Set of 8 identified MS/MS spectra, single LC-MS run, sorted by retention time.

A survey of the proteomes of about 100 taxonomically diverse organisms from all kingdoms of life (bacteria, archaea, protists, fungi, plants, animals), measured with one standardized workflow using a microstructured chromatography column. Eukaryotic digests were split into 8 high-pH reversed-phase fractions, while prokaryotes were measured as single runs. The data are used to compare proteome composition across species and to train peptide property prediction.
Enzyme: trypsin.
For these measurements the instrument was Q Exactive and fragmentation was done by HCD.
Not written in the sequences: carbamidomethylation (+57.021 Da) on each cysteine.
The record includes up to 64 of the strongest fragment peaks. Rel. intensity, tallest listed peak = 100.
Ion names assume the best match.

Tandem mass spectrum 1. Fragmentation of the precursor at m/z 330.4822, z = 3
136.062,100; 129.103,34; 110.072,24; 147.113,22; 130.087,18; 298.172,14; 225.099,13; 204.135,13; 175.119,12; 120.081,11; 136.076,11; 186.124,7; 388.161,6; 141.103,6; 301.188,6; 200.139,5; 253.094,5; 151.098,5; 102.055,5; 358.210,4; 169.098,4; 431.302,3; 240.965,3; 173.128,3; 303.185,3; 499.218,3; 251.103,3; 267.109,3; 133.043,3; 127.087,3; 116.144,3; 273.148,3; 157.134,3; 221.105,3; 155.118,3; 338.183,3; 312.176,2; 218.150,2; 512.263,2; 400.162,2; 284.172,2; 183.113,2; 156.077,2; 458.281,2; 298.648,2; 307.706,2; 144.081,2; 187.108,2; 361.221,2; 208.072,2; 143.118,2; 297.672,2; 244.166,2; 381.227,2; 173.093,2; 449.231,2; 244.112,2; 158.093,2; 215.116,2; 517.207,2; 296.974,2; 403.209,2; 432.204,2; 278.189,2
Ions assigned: 147.113: y1 +K, 204.135: y2 +G, 301.188: y3 +P, 151.098: y3 2+, 358.210: y4 +G, 225.099: b2 +SH, 388.161: b3 +Y, 517.207: b4 +E, 129.103: y1-H2O, 130.087: y1-NH3, 186.124: y2-H2O, 187.108: y2-NH3, 102.055: E immonium, 110.072: H immonium, 136.076: Y immonium
First choice: SHYEDGPGK
Estimated probability: 0.99

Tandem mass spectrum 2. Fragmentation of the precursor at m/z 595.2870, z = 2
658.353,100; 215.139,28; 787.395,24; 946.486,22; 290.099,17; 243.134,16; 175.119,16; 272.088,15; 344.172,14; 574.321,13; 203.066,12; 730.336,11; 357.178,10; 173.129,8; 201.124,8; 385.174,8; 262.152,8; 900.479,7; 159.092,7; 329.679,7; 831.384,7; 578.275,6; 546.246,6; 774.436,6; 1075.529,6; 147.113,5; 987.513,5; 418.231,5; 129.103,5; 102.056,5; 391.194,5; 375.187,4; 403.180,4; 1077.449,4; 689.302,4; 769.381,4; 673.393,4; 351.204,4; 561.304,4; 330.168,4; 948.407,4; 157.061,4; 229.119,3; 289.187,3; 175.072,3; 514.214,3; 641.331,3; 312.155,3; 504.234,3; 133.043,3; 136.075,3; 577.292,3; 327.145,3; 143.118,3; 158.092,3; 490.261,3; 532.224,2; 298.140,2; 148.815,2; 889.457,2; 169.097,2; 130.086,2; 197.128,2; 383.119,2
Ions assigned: 175.119: y1 +R, 262.152: y2 +S, 391.194: y3 +E, 490.261: y4 +V, 561.304: y5 +A, 658.353: y6 +P, 329.679: y6 2+, 787.395: y7 +E, 900.479: y8 +L, 987.513: y9 +S, 203.066: b2 +SD, 290.099: b3 +S, 403.180: b4 +L, 532.224: b5 +E, 158.092: y1-NH3, 641.331: y6-NH3, 769.381: y7-H2O, 272.088: b3-H2O, 385.174: b4-H2O, 514.214: b5-H2O, 175.072: a2, 375.187: a4, 504.234: a5, 169.097: internal PA, 173.129: internal SL-CO, 201.124: internal SL, 215.139: internal LE-CO, 229.119: internal VE, 243.134: internal LE, 298.140: internal EPA, 312.155: internal SLE-H2O, 330.168: internal SLE, 102.056: E immonium
First choice: SDSLEPAVESR
Estimated probability: 0.99

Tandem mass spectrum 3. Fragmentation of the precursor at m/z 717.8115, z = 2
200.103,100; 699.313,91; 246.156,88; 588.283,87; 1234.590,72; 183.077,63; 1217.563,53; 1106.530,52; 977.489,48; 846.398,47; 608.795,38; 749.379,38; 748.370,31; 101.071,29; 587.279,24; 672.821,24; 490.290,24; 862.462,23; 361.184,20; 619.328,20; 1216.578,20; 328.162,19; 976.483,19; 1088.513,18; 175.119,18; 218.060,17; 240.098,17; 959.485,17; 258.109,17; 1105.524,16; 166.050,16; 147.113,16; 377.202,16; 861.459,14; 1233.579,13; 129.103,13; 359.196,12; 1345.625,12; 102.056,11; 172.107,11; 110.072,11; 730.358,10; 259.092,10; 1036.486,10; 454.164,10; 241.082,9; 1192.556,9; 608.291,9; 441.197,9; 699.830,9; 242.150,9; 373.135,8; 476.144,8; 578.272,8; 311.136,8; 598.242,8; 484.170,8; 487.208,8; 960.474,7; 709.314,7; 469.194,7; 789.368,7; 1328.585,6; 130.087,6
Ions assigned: 175.119: y1 +R, 361.184: y3 +GE, 789.368: y7, 846.398: y8 +G, 959.485: y9 +I, 1088.513: y10 +E, 1217.563: y11 +E, 218.060: b2 +GC, 476.144: b4 +EE, 102.056: E immonium
First choice: GCEEIGALEDGER
Estimated probability: 0.90
Probable co-eluting peptide: AQQEDIEELETK (2+, m/z 716.84): 147.113: y1, 200.103: b2, 328.162: b3, 377.202: y3, 490.290: y4, 619.328: y5, 748.370: y6, 861.459: y7, 976.483: y8, 1105.524: y9, 1233.579: y10

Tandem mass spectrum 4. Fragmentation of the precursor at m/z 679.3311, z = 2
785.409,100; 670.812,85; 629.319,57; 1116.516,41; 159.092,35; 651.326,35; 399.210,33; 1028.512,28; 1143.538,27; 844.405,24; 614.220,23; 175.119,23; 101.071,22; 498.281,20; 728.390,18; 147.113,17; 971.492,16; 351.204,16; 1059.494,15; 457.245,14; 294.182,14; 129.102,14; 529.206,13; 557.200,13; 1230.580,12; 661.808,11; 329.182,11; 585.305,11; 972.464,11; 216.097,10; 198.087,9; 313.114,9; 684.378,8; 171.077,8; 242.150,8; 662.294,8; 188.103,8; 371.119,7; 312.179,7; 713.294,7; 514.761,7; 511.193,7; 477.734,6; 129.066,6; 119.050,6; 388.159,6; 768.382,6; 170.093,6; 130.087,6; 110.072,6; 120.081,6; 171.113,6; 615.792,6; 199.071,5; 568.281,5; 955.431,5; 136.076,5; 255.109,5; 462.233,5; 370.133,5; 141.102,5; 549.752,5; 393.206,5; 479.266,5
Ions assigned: 147.113: y1 +K, 294.182: y2 +F, 457.245: y3 +Y, 585.305: y4 +Q, 684.378: y5 +V, 844.405: y6 +C, 972.464: y7 +Q, 1059.494: y8 +S, 1116.516: y9 +G, 129.066: b2 +GA, 242.150: b3 +L, 129.102: y1-H2O, 130.087: y1-NH3, 568.281: y4-NH3, 955.431: y7-NH3, 549.752: y9-H2O 2+, 101.071: a2, 329.182: internal ALGS, 120.081: F immonium, 136.076: Y immonium
First choice: GALGSQCVQYFK
Estimated probability: 0.99

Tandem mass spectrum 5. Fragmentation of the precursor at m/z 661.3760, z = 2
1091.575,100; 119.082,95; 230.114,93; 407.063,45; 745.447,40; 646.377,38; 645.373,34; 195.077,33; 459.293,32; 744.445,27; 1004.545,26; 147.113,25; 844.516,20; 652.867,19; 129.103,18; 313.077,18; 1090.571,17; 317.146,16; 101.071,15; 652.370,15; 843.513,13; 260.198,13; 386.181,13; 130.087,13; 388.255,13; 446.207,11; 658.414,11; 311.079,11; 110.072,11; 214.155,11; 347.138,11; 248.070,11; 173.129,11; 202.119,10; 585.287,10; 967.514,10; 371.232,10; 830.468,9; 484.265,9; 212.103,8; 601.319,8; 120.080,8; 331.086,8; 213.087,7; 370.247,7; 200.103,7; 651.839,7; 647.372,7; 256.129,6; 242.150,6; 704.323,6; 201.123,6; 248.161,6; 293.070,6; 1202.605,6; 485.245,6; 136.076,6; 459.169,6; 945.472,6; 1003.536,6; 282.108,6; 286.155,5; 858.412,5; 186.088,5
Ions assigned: 147.113: y1 +K, 248.161: y2 +T, 658.414: y6, 830.468: y8 +GD, 967.514: y9 +H, 484.265: y9 2+, 242.150: b2 +QI, 129.103: y1-H2O, 130.087: y1-NH3, 101.071: a1, 214.155: a2, 652.370: prec-H2O 2+, 652.867: prec-NH3 2+, 110.072: H immonium
First choice: QILHGDPLSLTK
Estimated probability: 0.90
Probable co-eluting peptide: TQSCVVWAQIK (2+, m/z 660.34): 230.114: b2, 260.198: y2, 317.146: b3, 388.255: y3, 459.293: y4, 645.373: y5, 744.445: y6, 843.513: y7, 1003.536: y8, 1090.571: y9

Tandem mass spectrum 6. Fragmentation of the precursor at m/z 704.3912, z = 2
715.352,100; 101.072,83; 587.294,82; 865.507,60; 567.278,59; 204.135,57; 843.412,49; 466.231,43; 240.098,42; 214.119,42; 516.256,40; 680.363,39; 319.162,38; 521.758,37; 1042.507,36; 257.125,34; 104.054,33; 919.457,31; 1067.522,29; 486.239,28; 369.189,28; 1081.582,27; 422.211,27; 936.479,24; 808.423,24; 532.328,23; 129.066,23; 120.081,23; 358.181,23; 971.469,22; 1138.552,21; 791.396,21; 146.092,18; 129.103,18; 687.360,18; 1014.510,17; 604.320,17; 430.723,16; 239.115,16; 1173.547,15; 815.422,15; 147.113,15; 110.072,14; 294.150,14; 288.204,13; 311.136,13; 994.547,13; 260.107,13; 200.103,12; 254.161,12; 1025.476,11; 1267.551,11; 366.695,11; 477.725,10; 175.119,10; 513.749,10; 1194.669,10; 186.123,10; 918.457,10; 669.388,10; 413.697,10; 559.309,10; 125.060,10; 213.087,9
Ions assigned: 175.119: y1 +R, 288.204: y2 +I, 532.328: y4 +PF, 669.388: y5 +H, 865.507: y7 +PV, 994.547: y8 +E, 1081.582: y9 +S, 1194.669: y10 +L, 214.119: b2 +VN, 186.123: a2, 110.072: H immonium, 120.081: F immonium
First choice: VNLSEPVHPFIR
Estimated probability: 0.99
Probable co-eluting peptide: RPDFAQQQAMQQLTFDGK (3+, m/z 703.68): 147.113: y1, 204.135: y2, 254.161: b2, 319.162: y3, 369.189: b3, 466.231: y4, 516.256: b4, 567.278: y5, 587.294: b5, 680.363: y6, 715.352: b6, 808.423: y7, 843.412: b7, 936.479: y8, 971.469: b8, 1042.507: b9, 1067.522: y9, 1138.552: y10, 1173.547: b10

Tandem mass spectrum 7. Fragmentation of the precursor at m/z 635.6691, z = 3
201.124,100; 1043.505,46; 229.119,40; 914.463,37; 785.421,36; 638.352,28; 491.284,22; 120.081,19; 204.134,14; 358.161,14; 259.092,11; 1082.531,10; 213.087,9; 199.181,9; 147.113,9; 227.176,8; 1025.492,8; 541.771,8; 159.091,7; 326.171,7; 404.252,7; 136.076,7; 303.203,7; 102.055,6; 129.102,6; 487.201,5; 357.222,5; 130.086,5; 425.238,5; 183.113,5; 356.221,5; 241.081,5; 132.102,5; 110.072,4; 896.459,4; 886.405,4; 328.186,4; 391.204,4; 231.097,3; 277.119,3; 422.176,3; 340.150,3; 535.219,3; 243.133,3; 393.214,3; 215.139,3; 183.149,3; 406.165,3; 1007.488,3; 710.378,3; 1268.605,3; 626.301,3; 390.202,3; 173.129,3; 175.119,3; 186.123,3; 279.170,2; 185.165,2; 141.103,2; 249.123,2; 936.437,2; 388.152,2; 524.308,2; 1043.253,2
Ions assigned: 147.113: y1 +K, 173.129: y3 2+ +VV, 886.405: y7, 1082.531: y9 +PV, 541.771: y9 2+, 1268.605: y10 +W, 896.459: y15 2+, 326.171: b3 +IPD, 129.102: y1-H2O, 130.086: y1-NH3, 626.301: y10-NH3 2+, 183.149: a2, 102.055: E immonium, 110.072: H immonium, 159.091: W immonium
First choice: IPDIVVWPVCHEDVVK
Estimated probability: 0.90
Probable co-eluting peptide: DLEEFFSTVGK (2+, m/z 636.31): 204.134: y2, 229.119: b2, 303.203: y3, 358.161: b3, 404.252: y4, 487.201: b4, 491.284: y5, 638.352: y6, 785.421: y7, 914.463: y8, 1043.505: y9

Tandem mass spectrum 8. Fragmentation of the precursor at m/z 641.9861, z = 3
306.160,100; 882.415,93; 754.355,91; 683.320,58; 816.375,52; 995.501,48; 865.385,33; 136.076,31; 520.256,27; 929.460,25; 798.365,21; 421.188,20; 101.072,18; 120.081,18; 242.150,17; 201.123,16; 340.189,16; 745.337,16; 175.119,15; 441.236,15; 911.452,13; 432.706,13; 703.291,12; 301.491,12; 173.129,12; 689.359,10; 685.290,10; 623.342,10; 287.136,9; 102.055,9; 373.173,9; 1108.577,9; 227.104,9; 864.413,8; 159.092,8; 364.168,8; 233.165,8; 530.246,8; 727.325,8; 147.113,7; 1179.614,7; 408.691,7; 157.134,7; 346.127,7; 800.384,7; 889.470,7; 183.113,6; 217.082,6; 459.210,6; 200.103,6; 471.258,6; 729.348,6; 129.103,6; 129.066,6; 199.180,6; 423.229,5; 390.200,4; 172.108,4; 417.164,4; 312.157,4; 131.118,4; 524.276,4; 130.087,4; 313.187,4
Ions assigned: 175.119: y1 +R, 306.160: y2 +M, 421.188: y3 +D, 520.256: y4 +V, 683.320: y5 +Y, 754.355: y6 +A, 882.415: y7 +Q, 995.501: y8 +I, 1108.577: y9 +L, 1179.614: y10 +A, 201.123: b2 +LS, 459.210: b4 +EE, 530.246: b5 +A, 745.337: b7 +SQ, 816.375: b8 +A, 929.460: b9 +L, 864.413: y7-H2O, 865.385: y7-NH3, 432.706: y7-H2O 2+, 183.113: b2-H2O, 312.157: b3-H2O, 727.325: b7-H2O, 798.365: b8-H2O, 911.452: b9-H2O, 173.129: a2, 172.108: internal QA-CO, 200.103: internal QA, 217.082: internal SE, 242.150: internal IQ, 287.136: internal ASQ, 313.187: internal QAL, 346.127: internal SEE, 417.164: internal SEEA, 101.072: Q immonium, 102.055: E immonium, 136.076: Y immonium
First choice: LSEEASQALIQAYVDMR
Estimated probability: 0.99